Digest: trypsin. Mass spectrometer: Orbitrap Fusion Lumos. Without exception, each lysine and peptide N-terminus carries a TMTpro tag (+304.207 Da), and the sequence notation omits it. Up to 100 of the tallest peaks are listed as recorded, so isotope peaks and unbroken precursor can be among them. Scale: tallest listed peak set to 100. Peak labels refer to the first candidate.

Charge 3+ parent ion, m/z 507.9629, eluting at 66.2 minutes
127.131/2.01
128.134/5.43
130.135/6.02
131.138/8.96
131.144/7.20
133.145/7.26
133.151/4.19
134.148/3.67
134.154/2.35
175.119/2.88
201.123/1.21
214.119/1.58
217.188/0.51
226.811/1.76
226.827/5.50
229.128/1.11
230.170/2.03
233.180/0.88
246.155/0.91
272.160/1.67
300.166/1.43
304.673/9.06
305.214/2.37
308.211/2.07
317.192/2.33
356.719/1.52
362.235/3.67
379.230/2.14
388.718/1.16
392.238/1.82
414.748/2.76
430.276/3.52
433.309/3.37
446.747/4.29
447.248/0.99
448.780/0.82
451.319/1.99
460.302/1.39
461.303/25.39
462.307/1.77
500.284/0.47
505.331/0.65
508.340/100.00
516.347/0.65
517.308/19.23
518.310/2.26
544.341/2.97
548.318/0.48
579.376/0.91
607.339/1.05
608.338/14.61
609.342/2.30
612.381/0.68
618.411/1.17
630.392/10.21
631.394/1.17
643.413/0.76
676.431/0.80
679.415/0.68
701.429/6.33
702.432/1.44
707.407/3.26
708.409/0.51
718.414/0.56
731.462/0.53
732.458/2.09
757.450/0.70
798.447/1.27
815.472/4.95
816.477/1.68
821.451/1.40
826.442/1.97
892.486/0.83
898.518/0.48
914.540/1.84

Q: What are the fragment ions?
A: y1 at 175.119 | y2 at 246.155 | y3 at 317.192 | y4 at 430.276 | y5 at 517.308 | y6 at 630.392 | y7 at 701.429 | y8 at 815.472 | y9 at 914.540 | b1 at 362.235 | b2 at 461.303 | b3 at 608.338 | b4 at 707.407 | b5 at 821.451 | b6 at 892.486 | y2-NH3 at 229.128 | y3-NH3 at 300.166 | y5-NH3 at 500.284 | y6-H2O at 612.381 | y8-NH3 at 798.447 | b3-CH4SO at 544.341 | b4-CH4SO at 643.413 | b5-CH4SO at 757.450 | a2 at 433.309 | a4 at 679.415 | int LS at 201.123 | int VN at 214.119 | int ALS at 272.160 | cleaved tag at 305.214 | tag reporter at 127.131 | tag reporter at 128.134 | tag reporter at 130.135 | tag reporter at 131.138 | tag reporter at 131.144 | tag reporter at 133.145 | tag reporter at 133.151 | tag reporter at 134.148 | tag reporter at 134.154 | b2 M+1 at 462.307 | y5 M+1 at 518.310 | b3 M+1 at 609.342 | y6 M+1 at 631.394 | y7 M+1 at 702.432 | b4 M+1 at 708.409 | y8 M+1 at 816.477

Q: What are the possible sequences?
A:
  GVM[+15.9949]VNALSLAAR: 99%

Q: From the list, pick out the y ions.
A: y1, y2, y3, y4, y5, y6, y7, y8 and y9.

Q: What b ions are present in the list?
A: b1, b2, b3, b4, b5 and b6.

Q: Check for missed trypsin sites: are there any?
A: No missed cleavages.

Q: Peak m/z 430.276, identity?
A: You are looking at y4 at m/z 430.276, which corresponds to the last 4 residues (LAAR), charge 1+.